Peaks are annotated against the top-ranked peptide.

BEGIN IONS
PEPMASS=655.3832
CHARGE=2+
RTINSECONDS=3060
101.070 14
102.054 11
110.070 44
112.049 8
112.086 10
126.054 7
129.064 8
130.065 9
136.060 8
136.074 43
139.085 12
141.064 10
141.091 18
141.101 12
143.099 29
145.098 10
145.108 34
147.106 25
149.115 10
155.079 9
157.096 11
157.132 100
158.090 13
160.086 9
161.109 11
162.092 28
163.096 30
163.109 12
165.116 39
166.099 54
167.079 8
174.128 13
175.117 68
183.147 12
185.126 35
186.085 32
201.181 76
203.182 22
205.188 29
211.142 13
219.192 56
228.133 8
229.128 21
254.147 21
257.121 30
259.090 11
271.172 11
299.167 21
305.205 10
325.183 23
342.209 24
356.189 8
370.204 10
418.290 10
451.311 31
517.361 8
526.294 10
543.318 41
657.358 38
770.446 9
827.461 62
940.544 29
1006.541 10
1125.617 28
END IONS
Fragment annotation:
175.117  y1
543.318  y5
657.358  y6
770.446  y7
827.461  y8
940.544  y9
1125.617  y12
185.126  b2
299.167  b4
370.204  b5
158.090  y1-NH3
229.128  y2-NH3
342.209  y3-NH3
526.294  y5-NH3
157.132  a2
271.172  a4
186.085  internal GGA
228.133  internal LGG
325.183  internal INP
112.086  R-NH3 immonium
Peptide call: ALGGALGINPSLAR - 99%
Calculated monoisotopic mass: 1308.7514 Da
Bonds covered: 8 of 13

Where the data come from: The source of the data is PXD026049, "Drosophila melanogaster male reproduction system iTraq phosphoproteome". Sample from Drosophila melanogaster. Sample details: material: male reproductive system (testis, accessory gland, ejaculatory duct, ejaculatory bulb); extract: TiO2 phosphopeptide enrichment; mixed conditions: Wolbachia wMel-infected and uninfected males, 3 replicates each. Enzyme: trypsin. MS/MS on Q Exactive HF, fragmentation by HCD.